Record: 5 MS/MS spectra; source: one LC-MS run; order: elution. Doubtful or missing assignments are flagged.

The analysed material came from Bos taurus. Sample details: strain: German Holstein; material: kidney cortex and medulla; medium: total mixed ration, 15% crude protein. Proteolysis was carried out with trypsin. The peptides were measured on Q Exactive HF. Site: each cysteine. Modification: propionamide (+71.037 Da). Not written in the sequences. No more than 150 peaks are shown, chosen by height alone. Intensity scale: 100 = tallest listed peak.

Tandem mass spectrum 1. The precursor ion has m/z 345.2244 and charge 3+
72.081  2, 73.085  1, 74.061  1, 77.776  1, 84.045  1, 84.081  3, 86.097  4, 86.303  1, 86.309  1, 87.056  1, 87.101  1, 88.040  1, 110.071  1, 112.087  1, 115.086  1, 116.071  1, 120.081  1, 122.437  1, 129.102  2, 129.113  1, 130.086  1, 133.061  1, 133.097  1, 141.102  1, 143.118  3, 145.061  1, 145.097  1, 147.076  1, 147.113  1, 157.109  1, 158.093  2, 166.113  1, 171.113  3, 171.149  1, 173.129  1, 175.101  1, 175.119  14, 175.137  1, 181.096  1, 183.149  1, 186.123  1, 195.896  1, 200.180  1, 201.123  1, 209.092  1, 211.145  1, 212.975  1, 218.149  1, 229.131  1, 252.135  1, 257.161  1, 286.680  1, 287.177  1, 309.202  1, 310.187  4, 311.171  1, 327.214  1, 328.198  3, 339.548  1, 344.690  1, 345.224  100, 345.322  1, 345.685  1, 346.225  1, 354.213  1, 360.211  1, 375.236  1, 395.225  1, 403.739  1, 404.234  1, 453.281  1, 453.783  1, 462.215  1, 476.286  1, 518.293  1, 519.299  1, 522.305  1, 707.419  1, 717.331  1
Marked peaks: y1 at 175.119, y3 at 375.236, y4 at 522.305, y6 at 707.419, y6²⁺ at 354.213, y8²⁺ at 453.281, y1-H2O at 157.109, y1-NH3 at 158.093, b2-NH3 at 211.145, parent-NH3³⁺ at 339.548, parent³⁺ at 345.224, int. SI-CO at 173.129, int. GK at 186.123, int. SI at 201.123, int. KFSI at 476.286, imm(V) at 72.081, imm(K-NH3) at 84.081, imm(L/I) at 86.097, imm(R-NH3) at 112.087, imm(F) at 120.081, imm(R) at 129.113, imm(V) 13C at 73.085, y8²⁺ 13C at 453.783
ID: KVVGKFSIR
Chance of being right: 50%
Not ruled out: nothing close
Neutral mass: 1032.651 Da

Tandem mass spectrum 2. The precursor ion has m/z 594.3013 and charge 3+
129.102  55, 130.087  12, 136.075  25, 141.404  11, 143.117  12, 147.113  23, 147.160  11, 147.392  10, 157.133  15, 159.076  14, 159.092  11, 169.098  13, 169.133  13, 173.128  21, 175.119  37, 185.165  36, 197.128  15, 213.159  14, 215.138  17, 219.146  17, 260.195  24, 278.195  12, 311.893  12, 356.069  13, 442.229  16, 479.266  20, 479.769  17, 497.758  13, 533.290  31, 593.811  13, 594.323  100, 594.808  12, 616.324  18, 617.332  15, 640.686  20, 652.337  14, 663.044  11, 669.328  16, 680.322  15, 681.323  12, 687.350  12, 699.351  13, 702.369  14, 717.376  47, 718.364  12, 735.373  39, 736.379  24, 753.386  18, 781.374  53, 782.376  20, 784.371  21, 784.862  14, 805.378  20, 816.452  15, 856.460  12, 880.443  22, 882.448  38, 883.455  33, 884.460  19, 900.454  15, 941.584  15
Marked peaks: no assignments
ID: unidentified
Neutral mass: 1779.882 Da
Some peaks fit a peptide that may have been co-isolated: NVHSTLTFVTM(ox)SGELK (3+, m/z 593.97): y1 at 147.113, y2 at 260.195, y5 at 533.290, b6 at 652.337, b7 at 753.386, y7 at 781.374, y8 at 880.443, b8 at 900.454

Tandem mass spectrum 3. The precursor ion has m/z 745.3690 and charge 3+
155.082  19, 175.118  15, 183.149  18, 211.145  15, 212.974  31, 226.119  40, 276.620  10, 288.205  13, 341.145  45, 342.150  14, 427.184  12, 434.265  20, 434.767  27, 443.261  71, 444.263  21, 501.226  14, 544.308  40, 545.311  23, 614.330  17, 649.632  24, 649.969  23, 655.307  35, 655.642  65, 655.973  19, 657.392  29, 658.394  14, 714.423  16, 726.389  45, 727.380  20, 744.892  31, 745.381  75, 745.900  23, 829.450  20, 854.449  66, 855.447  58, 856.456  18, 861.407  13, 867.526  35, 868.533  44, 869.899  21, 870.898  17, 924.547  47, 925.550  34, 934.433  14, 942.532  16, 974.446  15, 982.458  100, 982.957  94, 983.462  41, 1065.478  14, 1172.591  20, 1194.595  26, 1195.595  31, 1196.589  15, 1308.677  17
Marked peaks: no assignments
ID: no confident match
Neutral mass: 2233.085 Da
Some peaks fit a peptide that may have been co-isolated: LRVNAGDQPGADLGPLITPQAK (3+, m/z 744.41): y4 at 443.261, y5 at 544.308, y6 at 657.392, b7 at 726.389, b8 at 854.449, y8 at 867.526, y9 at 924.547

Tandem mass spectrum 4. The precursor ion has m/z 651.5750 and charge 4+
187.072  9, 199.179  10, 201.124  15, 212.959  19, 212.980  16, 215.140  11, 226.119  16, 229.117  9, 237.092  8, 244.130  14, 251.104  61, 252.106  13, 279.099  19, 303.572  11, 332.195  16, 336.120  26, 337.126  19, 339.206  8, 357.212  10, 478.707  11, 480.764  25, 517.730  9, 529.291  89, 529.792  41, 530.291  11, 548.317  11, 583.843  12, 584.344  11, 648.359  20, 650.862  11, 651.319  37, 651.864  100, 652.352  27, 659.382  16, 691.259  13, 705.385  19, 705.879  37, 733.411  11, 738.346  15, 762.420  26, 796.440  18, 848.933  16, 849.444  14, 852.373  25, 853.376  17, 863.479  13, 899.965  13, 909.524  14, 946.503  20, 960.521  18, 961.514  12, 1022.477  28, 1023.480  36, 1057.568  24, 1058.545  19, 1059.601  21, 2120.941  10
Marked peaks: no assignments
ID: unknown
Neutral mass: 2602.271 Da

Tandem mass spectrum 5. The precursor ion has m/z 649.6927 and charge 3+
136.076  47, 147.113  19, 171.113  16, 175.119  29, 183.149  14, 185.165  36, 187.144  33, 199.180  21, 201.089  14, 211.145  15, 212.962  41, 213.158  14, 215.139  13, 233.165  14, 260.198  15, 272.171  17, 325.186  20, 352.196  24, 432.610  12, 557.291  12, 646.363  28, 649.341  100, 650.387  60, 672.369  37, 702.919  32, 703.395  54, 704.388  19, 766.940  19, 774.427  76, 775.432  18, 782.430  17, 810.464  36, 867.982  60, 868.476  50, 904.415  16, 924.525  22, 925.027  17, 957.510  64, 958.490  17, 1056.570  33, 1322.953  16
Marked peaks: no assignments
ID: no confident match
Neutral mass: 1946.056 Da